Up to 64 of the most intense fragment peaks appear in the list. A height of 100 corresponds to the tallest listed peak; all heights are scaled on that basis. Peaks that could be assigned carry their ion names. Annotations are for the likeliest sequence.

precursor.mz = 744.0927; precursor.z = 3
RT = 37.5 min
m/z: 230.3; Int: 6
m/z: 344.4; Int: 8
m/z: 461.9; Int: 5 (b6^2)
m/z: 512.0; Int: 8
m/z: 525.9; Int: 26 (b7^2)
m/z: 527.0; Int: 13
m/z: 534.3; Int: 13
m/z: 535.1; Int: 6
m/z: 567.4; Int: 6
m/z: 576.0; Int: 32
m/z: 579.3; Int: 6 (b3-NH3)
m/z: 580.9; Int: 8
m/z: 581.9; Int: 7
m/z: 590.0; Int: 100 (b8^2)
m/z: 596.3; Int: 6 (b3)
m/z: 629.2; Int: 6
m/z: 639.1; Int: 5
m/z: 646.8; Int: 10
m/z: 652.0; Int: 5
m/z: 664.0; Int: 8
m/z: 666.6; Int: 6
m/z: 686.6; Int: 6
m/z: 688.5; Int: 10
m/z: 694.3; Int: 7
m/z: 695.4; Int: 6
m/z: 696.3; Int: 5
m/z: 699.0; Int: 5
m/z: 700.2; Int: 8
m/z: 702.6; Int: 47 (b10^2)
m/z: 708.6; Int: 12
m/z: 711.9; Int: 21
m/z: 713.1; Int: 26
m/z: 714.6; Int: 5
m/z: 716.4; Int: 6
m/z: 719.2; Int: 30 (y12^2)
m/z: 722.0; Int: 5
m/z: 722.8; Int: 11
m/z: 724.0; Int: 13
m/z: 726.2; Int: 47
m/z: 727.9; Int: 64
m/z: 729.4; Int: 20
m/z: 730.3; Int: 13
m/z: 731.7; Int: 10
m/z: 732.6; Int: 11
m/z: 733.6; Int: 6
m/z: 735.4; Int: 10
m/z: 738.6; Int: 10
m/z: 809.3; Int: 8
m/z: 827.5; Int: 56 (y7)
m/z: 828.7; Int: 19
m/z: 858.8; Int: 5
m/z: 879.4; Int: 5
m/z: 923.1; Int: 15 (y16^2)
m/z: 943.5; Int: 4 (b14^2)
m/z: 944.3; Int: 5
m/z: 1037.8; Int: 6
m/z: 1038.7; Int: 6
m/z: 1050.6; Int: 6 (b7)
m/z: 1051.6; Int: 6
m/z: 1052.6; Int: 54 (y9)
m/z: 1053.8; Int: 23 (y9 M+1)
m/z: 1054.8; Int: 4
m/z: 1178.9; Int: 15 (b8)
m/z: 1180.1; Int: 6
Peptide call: [+229.1629]-RPLPTQQQPQPSQK[+42.0106]LGR (99%)
Modified residues: a TMT 6/10/11-plex tag on the N-terminus and acetylation on K14
Formula: C94[13C]4H165N30[15N]O28
Monoisotopic mass: 2229.2545 Da
Precursor error: +0.8 ppm
From protein: CXXC-type zinc finger protein 1 (CXXC1, Q9P0U4)
Taxon: Homo sapiens
Precursor neutral mass: 2229.256 Da
Residues whose order the peaks leave open: P2-L3, P4-T5, P9-Q10, P11-K14, L15-R17

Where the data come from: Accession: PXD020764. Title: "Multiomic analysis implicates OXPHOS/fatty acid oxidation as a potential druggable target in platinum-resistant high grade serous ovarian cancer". Sample organism: Homo sapiens. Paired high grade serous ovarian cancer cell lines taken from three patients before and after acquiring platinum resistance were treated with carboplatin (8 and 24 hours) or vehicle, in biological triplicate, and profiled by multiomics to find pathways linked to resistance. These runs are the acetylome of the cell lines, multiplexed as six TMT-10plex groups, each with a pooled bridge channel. Experimental condition: material: cells; health: high grade serous ovarian cancer; extract: acetyl-lysine peptide enrichment (acetylome); multiplexed conditions: cell line pairs (platinum-sensitive and resistant), carboplatin 8 h, 24 h or vehicle, plus bridge channel. The protease here was trypsin. Acquisition: CID on Orbitrap Fusion. Low-resolution MS/MS; allow 0.5 m/z on fragment masses.